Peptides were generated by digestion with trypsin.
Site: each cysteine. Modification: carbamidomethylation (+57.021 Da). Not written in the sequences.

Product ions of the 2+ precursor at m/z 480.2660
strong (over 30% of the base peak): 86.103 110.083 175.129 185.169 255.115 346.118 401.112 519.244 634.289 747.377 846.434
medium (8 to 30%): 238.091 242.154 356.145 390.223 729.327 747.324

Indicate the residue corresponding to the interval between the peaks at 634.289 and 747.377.
Measured gap 113.088 versus residue mass 113.084: a match to leucine or isoleucine (L/I).

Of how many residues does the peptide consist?
Peptide length = 8 residues.

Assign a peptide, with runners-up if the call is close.
IVIDETNR [0.99]

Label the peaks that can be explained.
mz,ion
519.24,y4
634.29,y5
747.38,y6
846.43,y7

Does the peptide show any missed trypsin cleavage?
None present.

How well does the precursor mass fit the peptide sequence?
Since the calculated m/z is 480.2615, the error works out to +9.5 ppm.